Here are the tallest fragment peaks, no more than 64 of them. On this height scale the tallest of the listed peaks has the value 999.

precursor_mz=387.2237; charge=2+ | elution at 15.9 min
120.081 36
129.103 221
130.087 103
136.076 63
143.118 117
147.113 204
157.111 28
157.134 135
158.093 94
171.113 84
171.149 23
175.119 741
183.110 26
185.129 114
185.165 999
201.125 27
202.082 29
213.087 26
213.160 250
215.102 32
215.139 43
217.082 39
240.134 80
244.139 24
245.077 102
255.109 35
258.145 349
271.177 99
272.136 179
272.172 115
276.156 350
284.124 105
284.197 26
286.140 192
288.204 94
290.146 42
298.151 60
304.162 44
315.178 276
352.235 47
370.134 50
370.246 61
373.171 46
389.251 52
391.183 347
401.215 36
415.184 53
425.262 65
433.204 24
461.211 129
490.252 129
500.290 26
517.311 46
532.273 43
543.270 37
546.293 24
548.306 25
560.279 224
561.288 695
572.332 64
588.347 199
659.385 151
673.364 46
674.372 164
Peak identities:
129.103 y1-H2O
130.087 y1-NH3
143.118 AV-CO internal
147.113 y1
171.113 AV internal
185.165 a2
213.160 b2
215.102 VD internal
217.082 DE-CO internal
245.077 DE internal
258.145 y2-H2O
276.156 y2
284.197 b3
286.140 AVD internal
373.171 y3-H2O
391.183 y3
415.184 AVDE internal
490.252 y4
561.288 y5
674.372 y6
ID: VIAVDEK (confidence 99%)
Modifications: none | Formula: C34H60N8O12 | Error: -0.3 ppm | Matched intensity: 54% | Bond coverage: 6 of 6 | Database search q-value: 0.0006
Probable second peptide in the scan: LAAQTIR, charge 2, m/z 386.74; its peaks: y1 175.119, b2 185.129, y2 288.204, y3 389.251, y4 517.311, y5 588.347, y6 659.385

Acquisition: Sample species: Moorella thermoacetica ATCC 39073. Experimental condition: strain: ATCC 39073. The proteins were cleaved with trypsin. Instrument: Orbitrap Fusion Lumos (fragmentation by HCD).